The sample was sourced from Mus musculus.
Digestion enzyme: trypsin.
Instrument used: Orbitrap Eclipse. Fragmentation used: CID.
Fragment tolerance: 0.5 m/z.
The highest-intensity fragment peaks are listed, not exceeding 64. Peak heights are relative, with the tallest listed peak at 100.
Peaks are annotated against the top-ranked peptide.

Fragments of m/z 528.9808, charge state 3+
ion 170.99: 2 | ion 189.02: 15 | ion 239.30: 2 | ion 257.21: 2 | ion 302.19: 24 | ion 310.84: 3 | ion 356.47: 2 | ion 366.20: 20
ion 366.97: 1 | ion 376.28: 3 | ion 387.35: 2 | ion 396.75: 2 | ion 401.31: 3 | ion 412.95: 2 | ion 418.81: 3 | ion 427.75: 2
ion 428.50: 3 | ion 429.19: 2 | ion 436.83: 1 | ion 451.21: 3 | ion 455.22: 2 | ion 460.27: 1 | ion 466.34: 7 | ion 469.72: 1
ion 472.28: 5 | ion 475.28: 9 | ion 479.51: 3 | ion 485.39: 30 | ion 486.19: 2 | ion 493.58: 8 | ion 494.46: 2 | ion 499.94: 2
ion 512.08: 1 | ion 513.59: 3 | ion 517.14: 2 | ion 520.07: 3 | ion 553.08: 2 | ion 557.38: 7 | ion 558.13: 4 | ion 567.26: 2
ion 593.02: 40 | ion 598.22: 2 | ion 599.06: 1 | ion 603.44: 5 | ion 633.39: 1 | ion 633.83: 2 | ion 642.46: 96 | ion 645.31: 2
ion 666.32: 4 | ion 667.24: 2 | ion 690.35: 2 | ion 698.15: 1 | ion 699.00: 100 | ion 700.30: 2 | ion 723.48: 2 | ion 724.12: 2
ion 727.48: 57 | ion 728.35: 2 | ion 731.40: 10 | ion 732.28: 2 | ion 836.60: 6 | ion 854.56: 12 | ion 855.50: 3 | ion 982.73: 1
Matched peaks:
189.02,y2
302.19,y3
366.20,b4²⁺
376.28,b1
401.31,y4
475.28,b2
557.38,b8²⁺
593.02,b9²⁺
603.44,b3
642.46,b10²⁺ or y7
699.00,b11²⁺
727.48,b12²⁺
731.40,b4
732.28,b4+i
854.56,y9
855.50,y9+i
Proposed peptide: [TMTpro]-AVQQPDGLAVLGI
Assignment confidence: very strong, 99%
Mass error: -0.1 ppm; Share of listed intensity explained: 74%; Cleavages seen: 9 of 12; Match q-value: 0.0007; Protein match: Carbonic anhydrase 2 (Ca2, P00920); Protein's organism: Mus musculus; Specificity: one end was not made by the enzyme; Order not fixed by the main ion series: P5-L8